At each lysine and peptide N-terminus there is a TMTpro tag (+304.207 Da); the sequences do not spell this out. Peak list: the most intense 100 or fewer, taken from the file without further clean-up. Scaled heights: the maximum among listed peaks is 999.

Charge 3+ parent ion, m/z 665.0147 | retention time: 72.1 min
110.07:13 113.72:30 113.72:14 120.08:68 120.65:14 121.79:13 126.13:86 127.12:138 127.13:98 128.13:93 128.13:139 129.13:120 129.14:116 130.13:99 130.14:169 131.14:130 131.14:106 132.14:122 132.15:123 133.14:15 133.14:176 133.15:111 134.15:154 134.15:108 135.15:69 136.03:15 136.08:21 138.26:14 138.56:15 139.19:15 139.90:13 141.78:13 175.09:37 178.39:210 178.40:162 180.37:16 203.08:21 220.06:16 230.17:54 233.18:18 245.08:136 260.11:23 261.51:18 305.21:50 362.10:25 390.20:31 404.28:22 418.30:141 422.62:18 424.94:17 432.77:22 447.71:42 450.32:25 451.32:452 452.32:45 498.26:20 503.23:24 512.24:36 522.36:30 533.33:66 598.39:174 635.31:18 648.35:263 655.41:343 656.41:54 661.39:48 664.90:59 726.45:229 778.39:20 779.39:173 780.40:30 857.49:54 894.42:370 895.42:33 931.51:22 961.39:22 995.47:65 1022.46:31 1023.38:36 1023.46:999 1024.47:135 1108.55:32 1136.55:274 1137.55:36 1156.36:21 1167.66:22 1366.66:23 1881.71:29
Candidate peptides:
1) IDDMDELMAGFK 0.99
Mods: only the fixed ones | Monoisotopic mass: 1992.0193 Da | Intensity explained: 83% | Cleavages seen: 11 of 11 | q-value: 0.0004 | Protein: Asparagine--tRNA ligase, cytoplasmic (DED81, P38707) | Position in protein: 485-496 | Residues whose order the peaks leave open: none
Identified fragments:
b6+: 1023.46
y1+: 451.32
b5+: 894.42
y3+: 655.41
b7+: 1136.55
b3+: 648.35
y4+: 726.45
reporter ion: 133.14
y2+: 598.39
b4+: 779.39
reporter ion: 130.14
reporter ion: 134.15
b1+: 418.30
reporter ion: 128.13
reporter ion: 127.12
int DE: 245.08
b6+ iso1: 1024.47
reporter ion: 131.14
reporter ion: 132.15
reporter ion: 132.14
reporter ion: 129.13
reporter ion: 129.14
reporter ion: 133.15
reporter ion: 134.15
reporter ion: 131.14
reporter ion: 130.13
reporter ion: 127.13
reporter ion: 128.13
reporter ion: 126.13
reporter ion: 135.15
immonium F: 120.08
b2+: 533.33
a6+: 995.47
y5+: 857.49
y3+ iso1: 656.41
cleaved tag: 305.21
y1+ iso1: 452.32
int MA-CO: 175.09
b7+ iso1: 1137.55
b5+ iso1: 895.42
a7+: 1108.55
b4+ iso1: 780.40
int DDM: 362.10
int MAG: 260.11
int MA: 203.08
reporter ion: 133.14

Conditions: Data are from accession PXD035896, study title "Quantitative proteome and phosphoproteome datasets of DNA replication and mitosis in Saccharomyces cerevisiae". The sample under study is from Saccharomyces cerevisiae. The study profiles proteome and phosphoproteome changes during S-phase progression and mitotic arrest in budding yeast. Triplicate cultures were synchronized in G1 with alpha factor and released into fresh medium (harvested at 30 and 40 min, early and late S-phase) or into nocodazole (harvested at 90 min, mitotic arrest). Samples were multiplexed with TMT isobaric tags. Sample details: strain: W303; material: cells; genotype: wild type; medium: YEPD (yeast extract, peptone, glucose); method: TMT isobaric labelling. The digestion used trypsin. Fragmented using HCD.